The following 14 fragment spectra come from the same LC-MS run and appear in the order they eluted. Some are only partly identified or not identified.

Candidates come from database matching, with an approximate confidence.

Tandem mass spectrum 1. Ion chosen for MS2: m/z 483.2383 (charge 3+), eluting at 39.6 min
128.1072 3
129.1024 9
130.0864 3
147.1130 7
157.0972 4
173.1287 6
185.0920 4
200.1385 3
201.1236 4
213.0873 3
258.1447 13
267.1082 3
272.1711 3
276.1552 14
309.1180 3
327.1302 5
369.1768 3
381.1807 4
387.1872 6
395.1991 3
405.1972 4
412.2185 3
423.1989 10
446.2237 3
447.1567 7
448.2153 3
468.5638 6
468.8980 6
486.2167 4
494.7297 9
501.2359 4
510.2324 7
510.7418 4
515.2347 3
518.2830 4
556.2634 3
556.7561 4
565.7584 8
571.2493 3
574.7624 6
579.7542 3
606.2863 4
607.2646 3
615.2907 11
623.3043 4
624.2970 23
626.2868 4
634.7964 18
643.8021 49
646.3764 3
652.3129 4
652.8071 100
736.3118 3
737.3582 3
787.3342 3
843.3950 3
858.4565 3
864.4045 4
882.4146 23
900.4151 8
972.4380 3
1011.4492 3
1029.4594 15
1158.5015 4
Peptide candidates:
  VTVEHPDKLEEK + an aluminium ion in place of three protons (+23.958 Da) (site open): 0.90
Organism: Escherichia coli
Precursor neutral mass: 1446.693 Da
Ions assigned: 147.11 -> y1; 276.16 -> y2; 405.20 -> y3; 518.28 -> y4; 646.38 -> y5; 882.41 -> y7; 574.76 -> y9++; 624.30 -> y10++; 201.12 -> b2; 129.10 -> y1-H2O; 130.09 -> y1-NH3; 258.14 -> y2-H2O; 387.19 -> y3-H2O; 864.40 -> y7-H2O; 501.24 -> y8-H2O++; 565.76 -> y9-H2O++; 615.29 -> y10-H2O++; 173.13 -> a2; 607.26 -> int. PD(+23.96)KLE; 736.31 -> int. PD(+23.96)KLEE

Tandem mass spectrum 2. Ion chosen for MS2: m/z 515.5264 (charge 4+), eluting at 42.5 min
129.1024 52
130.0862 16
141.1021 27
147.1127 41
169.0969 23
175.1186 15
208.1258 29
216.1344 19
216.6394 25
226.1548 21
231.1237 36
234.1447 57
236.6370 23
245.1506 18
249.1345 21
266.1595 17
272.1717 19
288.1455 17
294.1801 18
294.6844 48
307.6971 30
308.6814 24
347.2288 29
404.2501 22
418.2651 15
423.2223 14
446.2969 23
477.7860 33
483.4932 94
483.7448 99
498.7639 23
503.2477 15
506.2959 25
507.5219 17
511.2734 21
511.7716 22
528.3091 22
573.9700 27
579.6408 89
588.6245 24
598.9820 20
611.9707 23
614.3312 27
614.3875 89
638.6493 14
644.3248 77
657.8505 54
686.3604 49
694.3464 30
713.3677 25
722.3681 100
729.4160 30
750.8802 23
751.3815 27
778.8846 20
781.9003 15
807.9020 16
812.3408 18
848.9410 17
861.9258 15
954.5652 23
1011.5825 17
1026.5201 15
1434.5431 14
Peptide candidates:
  KHPPVE(+57.02)SGDTPKDPAVISK: 0.35
  KHPPVESGD(+57.02)TPKDPAVISK: 0.20
  KHPPVESGDTPK(+57.02)DPAVISK: 0.05
The site of the modification is ambiguous.
Precursor neutral mass: 2058.076 Da
Ions assigned, taking the likeliest candidate: 147.11 -> y1; 234.14 -> y2; 347.23 -> y3; 446.30 -> y4; 614.39 -> y6; 307.70 -> y6++; 729.42 -> y7; 954.57 -> y9; 477.79 -> y9++; 528.31 -> y10++; 614.33 -> y12++; 657.85 -> y13++; 750.88 -> y14++; 848.94 -> y16++; 266.16 -> b2; 249.13 -> b6+++; 129.10 -> y1-H2O; 130.09 -> y1-NH3; 216.13 -> y2-H2O; 511.27 -> precursor-NH3++++; 294.18 -> int. PPV; 751.38 -> y14++ iso1

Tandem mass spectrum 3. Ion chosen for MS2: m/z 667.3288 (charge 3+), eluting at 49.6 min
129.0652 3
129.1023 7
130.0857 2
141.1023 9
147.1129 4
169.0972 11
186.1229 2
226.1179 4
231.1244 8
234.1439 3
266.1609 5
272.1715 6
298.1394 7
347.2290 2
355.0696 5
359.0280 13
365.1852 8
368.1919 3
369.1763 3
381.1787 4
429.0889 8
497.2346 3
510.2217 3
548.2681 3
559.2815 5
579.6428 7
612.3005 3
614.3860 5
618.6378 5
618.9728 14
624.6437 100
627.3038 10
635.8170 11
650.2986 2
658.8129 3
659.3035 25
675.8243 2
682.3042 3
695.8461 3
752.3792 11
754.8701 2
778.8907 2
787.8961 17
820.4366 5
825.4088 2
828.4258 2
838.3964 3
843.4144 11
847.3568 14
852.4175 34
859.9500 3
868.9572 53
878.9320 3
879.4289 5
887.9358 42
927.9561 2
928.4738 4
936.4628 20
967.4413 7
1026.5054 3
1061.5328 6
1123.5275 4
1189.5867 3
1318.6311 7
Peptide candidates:
  GAPAEAGKEQKETNIE(-18.01)SMK: 0.30
  GAPAEAGKEQKE(-18.01)TNIESMK: 0.30
  GAPAEAGKEQKET(-18.01)NIESMK: 0.20
The site of the modification is ambiguous.
Organism: Homo sapiens
Precursor neutral mass: 1998.965 Da
Ions assigned, taking the likeliest candidate: 147.11 -> y1; 365.19 -> y3; 1061.53 -> y9; 1189.59 -> y10; 1318.63 -> y11; 752.38 -> y13++; 787.90 -> y14++; 852.42 -> y15++; 887.94 -> y16++; 936.46 -> y17++; 624.64 -> y17+++; 129.07 -> b2; 226.12 -> b3; 497.23 -> b6; 129.10 -> y1-H2O; 130.09 -> y1-NH3; 778.89 -> y14-H2O++; 843.41 -> y15-H2O++; 878.93 -> y16-H2O++; 879.43 -> y16-NH3++; 927.96 -> y17-NH3++; 298.14 -> int. PAE; 369.18 -> int. APAE

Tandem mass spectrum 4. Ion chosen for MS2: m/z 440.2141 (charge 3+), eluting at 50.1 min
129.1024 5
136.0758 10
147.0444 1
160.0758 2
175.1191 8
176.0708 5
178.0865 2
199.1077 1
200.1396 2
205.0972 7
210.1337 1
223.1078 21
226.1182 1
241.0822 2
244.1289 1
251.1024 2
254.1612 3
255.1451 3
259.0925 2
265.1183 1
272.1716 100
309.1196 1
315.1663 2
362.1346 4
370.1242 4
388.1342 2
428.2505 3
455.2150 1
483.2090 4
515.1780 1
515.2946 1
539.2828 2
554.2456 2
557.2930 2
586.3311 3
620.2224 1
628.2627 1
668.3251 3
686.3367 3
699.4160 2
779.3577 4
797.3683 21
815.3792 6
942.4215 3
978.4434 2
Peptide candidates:
  SYE(-18.01)EELAKDPR: 0.40
  SYEE(-18.01)ELAKDPR: 0.25
  SYEEE(-18.01)LAKDPR: 0.25
The site of the modification is ambiguous.
Organism: Escherichia coli
Precursor neutral mass: 1317.620 Da
Ions assigned, taking the likeliest candidate: 175.12 -> y1; 272.17 -> y2; 515.29 -> y4; 586.33 -> y5; 699.42 -> y6; 251.10 -> b2; 362.13 -> b3; 620.22 -> b5; 254.16 -> y2-H2O; 255.15 -> y2-NH3; 223.11 -> a2; 200.14 -> int. AK; 241.08 -> int. E(-18.01)E; 244.13 -> int. KD; 259.09 -> int. EE; 315.17 -> int. AKD; 370.12 -> int. E(-18.01)EE; 428.25 -> int. LAKD; 483.21 -> int. E(-18.01)EEL; 136.08 -> immonium Y

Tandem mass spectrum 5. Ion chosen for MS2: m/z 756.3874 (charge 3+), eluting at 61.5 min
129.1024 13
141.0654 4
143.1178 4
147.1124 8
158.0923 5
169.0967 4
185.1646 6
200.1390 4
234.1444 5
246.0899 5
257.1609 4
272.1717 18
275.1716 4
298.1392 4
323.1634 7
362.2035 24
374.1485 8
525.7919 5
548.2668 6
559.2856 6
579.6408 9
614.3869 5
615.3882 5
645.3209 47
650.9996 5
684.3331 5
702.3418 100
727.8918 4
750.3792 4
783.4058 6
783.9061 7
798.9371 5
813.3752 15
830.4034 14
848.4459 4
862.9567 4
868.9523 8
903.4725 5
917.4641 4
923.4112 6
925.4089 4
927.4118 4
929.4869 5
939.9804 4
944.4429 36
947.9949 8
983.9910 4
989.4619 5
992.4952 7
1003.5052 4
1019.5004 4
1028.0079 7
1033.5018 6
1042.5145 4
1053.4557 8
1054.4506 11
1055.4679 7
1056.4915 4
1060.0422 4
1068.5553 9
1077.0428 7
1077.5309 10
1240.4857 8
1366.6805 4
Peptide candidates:
  KAKVIAGMNAVEE(-18.01)NQGPGESQK: 0.30
  KAKVIAGMNAVE(-18.01)ENQGPGESQK: 0.10
The site of the modification is ambiguous.
Precursor neutral mass: 2266.140 Da
Ions assigned, taking the likeliest candidate: 147.11 -> y1; 275.17 -> y2; 362.20 -> y3; 548.27 -> y5; 645.32 -> y6; 323.16 -> y6++; 702.34 -> y7; 830.40 -> y8; 944.44 -> y9; 1055.47 -> y10; 200.14 -> b2; 783.41 -> b15++; 129.10 -> y1-H2O; 257.16 -> y2-H2O; 684.33 -> y7-H2O; 813.38 -> y8-NH3; 927.41 -> y9-NH3; 750.38 -> precursor-H2O+++; 246.09 -> int. MN; 374.15 -> int. AGMN; 783.91 -> b15++ iso1

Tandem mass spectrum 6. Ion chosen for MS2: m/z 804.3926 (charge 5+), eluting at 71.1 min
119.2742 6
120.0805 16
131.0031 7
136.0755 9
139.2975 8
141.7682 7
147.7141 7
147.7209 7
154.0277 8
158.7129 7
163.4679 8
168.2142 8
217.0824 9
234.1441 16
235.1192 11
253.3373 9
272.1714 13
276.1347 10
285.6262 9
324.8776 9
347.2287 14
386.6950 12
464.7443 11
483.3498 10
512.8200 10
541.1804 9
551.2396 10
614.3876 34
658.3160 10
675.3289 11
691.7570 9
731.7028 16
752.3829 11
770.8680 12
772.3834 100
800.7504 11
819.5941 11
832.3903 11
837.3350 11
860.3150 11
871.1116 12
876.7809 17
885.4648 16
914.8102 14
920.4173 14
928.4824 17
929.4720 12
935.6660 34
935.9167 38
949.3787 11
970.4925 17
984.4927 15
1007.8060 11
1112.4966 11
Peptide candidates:
  HPPVESGDTPKDPAVISKSPSM(+15.99)AQDSGASELLPNGDLEK selected as M+1: 0.50
  HPPVESGDTPKDPAVISKSPSM(+15.99)AQ(+0.98)DSGASELLPNGDLEK: 0.10
The extra dalton could be deamidation or an isotope peak.
Precursor neutral mass: 4016.927 Da (M+1 peak)
Ions assigned, taking the likeliest candidate: 675.33 -> y6; 772.38 -> y7; 386.70 -> y7++; 885.46 -> y8; 235.12 -> b2; 920.42 -> b9; 928.48 -> b18++

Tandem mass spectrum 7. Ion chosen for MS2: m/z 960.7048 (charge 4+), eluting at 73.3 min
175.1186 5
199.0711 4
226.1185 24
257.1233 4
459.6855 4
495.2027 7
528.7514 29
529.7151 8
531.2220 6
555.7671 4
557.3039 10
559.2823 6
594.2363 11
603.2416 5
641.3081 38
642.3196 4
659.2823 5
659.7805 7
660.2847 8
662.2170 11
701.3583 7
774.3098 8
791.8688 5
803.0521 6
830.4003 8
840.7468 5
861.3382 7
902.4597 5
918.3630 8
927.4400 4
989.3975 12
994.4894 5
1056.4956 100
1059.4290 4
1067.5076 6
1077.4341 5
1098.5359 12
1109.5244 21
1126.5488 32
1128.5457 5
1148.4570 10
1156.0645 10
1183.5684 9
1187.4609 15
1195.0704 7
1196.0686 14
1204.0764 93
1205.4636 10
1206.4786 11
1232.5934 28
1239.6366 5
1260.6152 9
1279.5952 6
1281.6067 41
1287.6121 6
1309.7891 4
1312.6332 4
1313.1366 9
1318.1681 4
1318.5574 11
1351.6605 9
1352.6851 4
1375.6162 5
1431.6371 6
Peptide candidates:
  (+42.01)-SPSM(+15.99)AQDSGASELLPNGDLEKRSEPQPEEGSPAGGQK selected as M+1: 0.90
Modifications: acetylation on the N-terminus and oxidation on M4
Intensity explained: 50%
Organism: Homo sapiens
Precursor neutral mass: 3838.790 Da (M+1 peak)
Stretches of unproven order: S1-L13, P15-N16, G17-E24, P25-Q26, P27-E28, G30-S31, P32-K37
Ions assigned: 557.30 -> y6; 701.36 -> y8; 830.40 -> y9; 1056.50 -> y11; 528.75 -> y11++; 1281.61 -> y13; 641.31 -> y13++; 1098.54 -> y21++; 1204.08 -> y23++; 803.05 -> y23+++; 1260.62 -> y24++; 840.75 -> y24+++; 1279.60 -> b24++; 1195.07 -> y23-H2O++; 226.12 -> int. PQ; 531.22 -> int. PSM(+15.99)AQ

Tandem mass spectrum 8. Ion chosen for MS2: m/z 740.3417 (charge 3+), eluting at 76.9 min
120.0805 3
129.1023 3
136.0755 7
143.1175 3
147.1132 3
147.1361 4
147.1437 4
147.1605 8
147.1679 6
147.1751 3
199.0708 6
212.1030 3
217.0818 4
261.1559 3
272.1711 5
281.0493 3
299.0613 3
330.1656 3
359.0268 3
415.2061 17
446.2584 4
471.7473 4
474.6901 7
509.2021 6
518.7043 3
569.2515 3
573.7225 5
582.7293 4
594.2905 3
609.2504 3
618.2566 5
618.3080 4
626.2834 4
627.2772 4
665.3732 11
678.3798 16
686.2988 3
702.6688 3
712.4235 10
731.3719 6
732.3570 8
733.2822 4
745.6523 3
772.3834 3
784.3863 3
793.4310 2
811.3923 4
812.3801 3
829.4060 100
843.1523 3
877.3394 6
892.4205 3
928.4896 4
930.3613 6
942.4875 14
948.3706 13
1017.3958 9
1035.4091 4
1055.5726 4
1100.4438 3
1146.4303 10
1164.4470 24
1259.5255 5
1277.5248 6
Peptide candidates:
  SPSM(+15.99)AQDSGASELLPNGDLE(+57.02)K: 0.65
  SPSM(+15.99)AQDSGASELLPNGD(+57.02)LEK: 0.05
The site of the modification is ambiguous.
Precursor neutral mass: 2218.003 Da
Ions assigned, taking the likeliest candidate: 147.11 -> y1; 446.26 -> y3; 618.31 -> y5; 732.36 -> y6; 829.41 -> y7; 415.21 -> y7++; 942.49 -> y8; 471.75 -> y8++; 1055.57 -> y9; 618.26 -> b6; 733.28 -> b7; 877.34 -> b9; 948.37 -> b10; 1035.41 -> b11; 1164.45 -> b12; 1277.52 -> b13; 129.10 -> y1-H2O; 811.39 -> y7-H2O; 812.38 -> y7-NH3; 892.42 -> y17-NH3++; 930.36 -> b10-H2O; 1017.40 -> b11-H2O; 1100.44 -> b12-CH4SO; 1146.43 -> b12-H2O; 1259.53 -> b13-H2O; 199.07 -> int. SE-H2O; 212.10 -> int. PN; 217.08 -> int. SE; 330.17 -> int. SEL

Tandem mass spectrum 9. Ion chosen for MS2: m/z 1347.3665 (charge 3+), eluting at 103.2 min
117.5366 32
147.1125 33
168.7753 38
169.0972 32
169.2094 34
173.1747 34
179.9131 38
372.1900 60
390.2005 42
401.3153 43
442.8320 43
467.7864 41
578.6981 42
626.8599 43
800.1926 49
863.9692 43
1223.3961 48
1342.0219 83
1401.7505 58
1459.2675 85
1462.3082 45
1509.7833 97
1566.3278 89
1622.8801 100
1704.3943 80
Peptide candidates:
  EFLENYLLTDEGLEAVN(+0.98)KDKPLGAVALKSYEEELAK: 0.40
Precursor neutral mass: 4039.078 Da
Ions assigned: 147.11 -> y1; 1401.75 -> y26++; 1459.27 -> y27++; 1509.78 -> y28++; 1566.33 -> y29++; 1622.88 -> y30++; 1704.39 -> y31++; 390.20 -> b3; 372.19 -> b3-H2O

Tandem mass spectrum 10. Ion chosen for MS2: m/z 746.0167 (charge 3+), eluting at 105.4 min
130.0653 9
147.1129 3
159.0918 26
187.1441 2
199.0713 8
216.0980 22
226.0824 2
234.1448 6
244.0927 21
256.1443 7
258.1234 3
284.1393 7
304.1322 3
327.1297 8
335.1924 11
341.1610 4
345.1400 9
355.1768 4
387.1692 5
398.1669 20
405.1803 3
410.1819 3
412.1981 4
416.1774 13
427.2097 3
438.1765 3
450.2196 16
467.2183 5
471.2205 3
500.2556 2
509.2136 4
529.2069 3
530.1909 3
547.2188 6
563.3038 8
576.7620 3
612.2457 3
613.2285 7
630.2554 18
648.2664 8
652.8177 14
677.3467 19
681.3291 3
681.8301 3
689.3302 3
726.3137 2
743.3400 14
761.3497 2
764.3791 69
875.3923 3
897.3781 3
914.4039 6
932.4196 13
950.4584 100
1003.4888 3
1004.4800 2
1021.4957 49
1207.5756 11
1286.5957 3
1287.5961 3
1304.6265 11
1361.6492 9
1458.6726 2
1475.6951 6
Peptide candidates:
  GE(+57.02)TAMTINGPWAWSNIDTSK: 0.40
  (+57.02)-GETAMTINGPWAWSNIDTSK: 0.30
The site of the modification is ambiguous.
Precursor neutral mass: 2235.028 Da
Ions assigned, taking the likeliest candidate: 147.11 -> y1; 234.14 -> y2; 335.19 -> y3; 450.22 -> y4; 563.30 -> y5; 677.35 -> y6; 764.38 -> y7; 950.46 -> y8; 1021.50 -> y9; 1207.58 -> y10; 1304.63 -> y11; 652.82 -> y11++; 1361.65 -> y12; 681.33 -> y12++; 1475.70 -> y13; 244.09 -> b2; 345.14 -> b3; 416.18 -> b4; 547.22 -> b5; 648.27 -> b6; 761.35 -> b7; 875.39 -> b8; 932.42 -> b9; 1286.60 -> b12; 467.22 -> y8-NH3++; 1003.49 -> y9-H2O; 1287.60 -> y11-NH3; 1458.67 -> y13-NH3; 226.08 -> b2-H2O; 327.13 -> b3-H2O; 398.17 -> b4-H2O; 529.21 -> b5-H2O; 630.26 -> b6-H2O; 743.34 -> b7-H2O; 914.40 -> b9-H2O; 216.10 -> a2; 256.14 -> int. PW-CO; 258.12 -> int. WA; 284.14 -> int. PW; 304.13 -> int. TAM; 341.16 -> int. GPW; 355.18 -> int. PWA; 405.18 -> int. TAMT; 412.20 -> int. GPWA; 681.83 -> y12++ iso1

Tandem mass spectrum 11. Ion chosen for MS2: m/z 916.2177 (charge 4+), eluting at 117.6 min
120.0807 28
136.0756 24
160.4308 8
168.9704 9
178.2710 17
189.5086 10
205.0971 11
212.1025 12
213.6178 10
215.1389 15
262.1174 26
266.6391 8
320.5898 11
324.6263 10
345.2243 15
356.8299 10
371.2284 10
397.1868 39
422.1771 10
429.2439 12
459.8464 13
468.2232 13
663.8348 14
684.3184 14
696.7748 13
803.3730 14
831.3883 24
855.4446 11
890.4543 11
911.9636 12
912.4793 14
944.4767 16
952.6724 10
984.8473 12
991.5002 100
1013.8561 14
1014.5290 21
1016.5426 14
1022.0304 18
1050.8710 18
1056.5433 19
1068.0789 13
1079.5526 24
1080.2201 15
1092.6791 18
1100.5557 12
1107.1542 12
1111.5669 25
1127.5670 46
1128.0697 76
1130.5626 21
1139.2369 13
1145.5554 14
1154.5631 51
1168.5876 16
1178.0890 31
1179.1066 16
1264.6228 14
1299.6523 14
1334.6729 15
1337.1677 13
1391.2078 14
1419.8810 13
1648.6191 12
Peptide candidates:
  FGGYAQSGLLAEITPDKAFQDK(+57.02)LYPFTWDAVR: 0.15
  FGGYAQSGLLAEITPDK(+57.02)AFQDKLYPFTWDAVR: 0.15
  FGGYAQSGLLAEITPDKAFQD(+57.02)KLYPFTWDAVR: 0.05
The site of the modification is ambiguous.
Precursor neutral mass: 3660.842 Da
Ions assigned, taking the likeliest candidate: 345.22 -> y3; 991.50 -> y8; 1154.56 -> y9; 1127.57 -> y18++; 1178.09 -> y19++; 1334.67 -> y22++; 1391.21 -> y23++; 205.10 -> b2; 262.12 -> b3; 911.96 -> precursor-NH3++++; 371.23 -> int. SGLL; 120.08 -> immonium F; 136.08 -> immonium Y; 1128.07 -> y18++ iso1

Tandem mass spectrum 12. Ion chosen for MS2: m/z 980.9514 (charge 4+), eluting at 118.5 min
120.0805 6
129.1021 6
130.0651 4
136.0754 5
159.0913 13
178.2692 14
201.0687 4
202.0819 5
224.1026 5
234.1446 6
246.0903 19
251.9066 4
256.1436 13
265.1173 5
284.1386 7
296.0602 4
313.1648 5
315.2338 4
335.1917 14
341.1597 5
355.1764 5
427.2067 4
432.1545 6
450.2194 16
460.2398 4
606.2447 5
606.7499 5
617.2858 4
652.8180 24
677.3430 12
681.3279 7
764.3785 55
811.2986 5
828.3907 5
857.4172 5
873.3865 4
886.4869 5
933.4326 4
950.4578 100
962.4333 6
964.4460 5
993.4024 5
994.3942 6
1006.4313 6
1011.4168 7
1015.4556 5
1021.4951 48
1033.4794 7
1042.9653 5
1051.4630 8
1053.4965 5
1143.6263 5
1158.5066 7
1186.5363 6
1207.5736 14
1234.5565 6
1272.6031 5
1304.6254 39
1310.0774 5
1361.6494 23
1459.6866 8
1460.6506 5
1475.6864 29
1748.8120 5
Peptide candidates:
  MNADTDYSIAEAAFNKGETAMTINGPWAWSNIDTSK: 0.90
Modifications: none
Precursor error: +2.4 ppm
Intensity explained: 73%
Organism: Escherichia coli
Precursor neutral mass: 3919.776 Da
Stretches of unproven order: M1-N2, A3-D4, T5-Y7, S8-I9, A10-I23, N31-I32, S35-K36
Ions assigned: 234.14 -> y2; 335.19 -> y3; 450.22 -> y4; 677.34 -> y6; 764.38 -> y7; 950.46 -> y8; 1021.50 -> y9; 1207.57 -> y10; 1304.63 -> y11; 652.82 -> y11++; 1361.65 -> y12; 681.33 -> y12++; 1475.69 -> y13; 246.09 -> b2; 432.15 -> b4; 811.30 -> b7; 1011.42 -> b9; 129.10 -> y1-H2O; 933.43 -> y8-NH3; 993.40 -> b9-H2O; 1006.43 -> b19-H2O++; 202.08 -> int. SN; 256.14 -> int. PW-CO; 284.14 -> int. PW; 341.16 -> int. GPW; 355.18 -> int. PWA; 120.08 -> immonium F; 136.08 -> immonium Y; 159.09 -> immonium W

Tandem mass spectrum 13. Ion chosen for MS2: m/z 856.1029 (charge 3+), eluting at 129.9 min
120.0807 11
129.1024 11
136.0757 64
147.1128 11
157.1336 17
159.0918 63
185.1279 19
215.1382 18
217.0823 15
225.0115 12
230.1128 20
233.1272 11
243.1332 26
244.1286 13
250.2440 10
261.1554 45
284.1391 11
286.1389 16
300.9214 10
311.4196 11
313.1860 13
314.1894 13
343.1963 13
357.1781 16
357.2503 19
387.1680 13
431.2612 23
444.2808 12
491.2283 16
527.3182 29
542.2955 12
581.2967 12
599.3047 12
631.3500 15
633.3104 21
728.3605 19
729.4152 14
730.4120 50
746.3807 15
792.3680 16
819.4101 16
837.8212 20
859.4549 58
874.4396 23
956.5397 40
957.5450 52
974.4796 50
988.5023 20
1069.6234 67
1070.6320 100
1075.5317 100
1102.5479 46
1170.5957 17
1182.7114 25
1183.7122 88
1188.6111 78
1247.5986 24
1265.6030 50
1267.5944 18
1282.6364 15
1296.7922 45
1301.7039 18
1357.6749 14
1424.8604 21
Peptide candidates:
  ELAK(+27.99)EFLENYLLTDEGLEAVNK: 0.45
  (+27.99)-ELAKEFLENYLLTDEGLEAVNK: 0.10
The site of the modification is ambiguous.
Precursor neutral mass: 2565.287 Da
Ions assigned, taking the likeliest candidate: 147.11 -> y1; 261.16 -> y2; 431.26 -> y4; 730.41 -> y7; 974.48 -> y9; 1075.53 -> y10; 1188.61 -> y11; 1301.70 -> y12; 243.13 -> b2; 599.30 -> b5; 746.38 -> b6; 859.45 -> b7; 988.50 -> b8; 1102.55 -> b9; 1265.60 -> b10; 633.31 -> b10++; 129.10 -> y1-H2O; 244.13 -> y2-NH3; 343.20 -> y3-NH3; 542.30 -> y5-H2O; 1170.60 -> y11-H2O; 581.30 -> b5-H2O; 728.36 -> b6-H2O; 1247.60 -> b10-H2O; 215.14 -> a2; 157.13 -> int. LA-CO; 185.13 -> int. LA; 217.08 -> int. TD; 286.14 -> int. K(+27.99)E; 357.18 -> int. AK(+27.99)E; 120.08 -> immonium F; 136.08 -> immonium Y

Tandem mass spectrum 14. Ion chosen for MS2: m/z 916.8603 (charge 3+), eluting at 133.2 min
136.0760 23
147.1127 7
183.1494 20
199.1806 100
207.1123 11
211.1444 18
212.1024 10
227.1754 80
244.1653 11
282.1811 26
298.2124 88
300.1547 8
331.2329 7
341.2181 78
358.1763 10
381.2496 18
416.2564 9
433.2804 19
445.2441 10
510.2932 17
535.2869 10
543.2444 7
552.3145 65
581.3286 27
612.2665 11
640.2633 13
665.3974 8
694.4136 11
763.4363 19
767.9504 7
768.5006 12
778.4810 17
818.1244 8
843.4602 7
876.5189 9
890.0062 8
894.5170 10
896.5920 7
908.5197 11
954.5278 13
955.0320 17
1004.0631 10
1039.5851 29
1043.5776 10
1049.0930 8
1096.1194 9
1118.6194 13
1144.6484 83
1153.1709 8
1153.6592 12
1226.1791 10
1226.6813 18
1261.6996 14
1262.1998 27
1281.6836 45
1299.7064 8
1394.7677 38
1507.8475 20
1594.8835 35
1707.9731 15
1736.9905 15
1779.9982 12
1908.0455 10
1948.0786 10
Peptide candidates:
  LIAYPIAVEALSLIYN(-17.03)KDLLPNPPK: 0.75
Precursor neutral mass: 2747.559 Da
Ions assigned: 147.11 -> y1; 244.17 -> y2; 341.22 -> y3; 552.31 -> y5; 665.40 -> y6; 778.48 -> y7; 1118.62 -> y10; 1281.68 -> y11; 1394.77 -> y12; 1507.85 -> y13; 1594.88 -> y14; 1707.97 -> y15; 890.01 -> y16++; 1908.05 -> y17; 954.53 -> y17++; 1004.06 -> y18++; 1039.59 -> y19++; 1096.12 -> y20++; 1144.65 -> y21++; 1226.18 -> y22++; 1261.70 -> y23++; 227.18 -> b2; 298.21 -> b3; 535.29 -> y5-NH3; 199.18 -> a2; 183.15 -> int. PI-CO; 211.14 -> int. PI; 212.10 -> int. PN; 282.18 -> int. PIA; 300.15 -> int. AVE; 381.25 -> int. PIAV; 445.24 -> int. IAYP; 510.29 -> int. PIAVE; 581.33 -> int. PIAVEA; 136.08 -> immonium Y; 955.03 -> y17++ iso1; 1226.68 -> y22++ iso1; 1262.20 -> y23++ iso1

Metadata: Taxon: Homo sapiens. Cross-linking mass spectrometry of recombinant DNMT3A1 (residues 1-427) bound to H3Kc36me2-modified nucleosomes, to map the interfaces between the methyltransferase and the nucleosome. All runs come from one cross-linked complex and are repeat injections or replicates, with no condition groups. Sample details: material: recombinant DNMT3A1 (1-427) in complex with H3Kc36me2 nucleosomes; treatment: EDC/sulfo-NHS cross-linking; extract: gel bands above DNMT3A1 1-427, tryptic digest. The digesting enzyme was trypsin. The mass spectrometer used for acquisition was Orbitrap Fusion Lumos.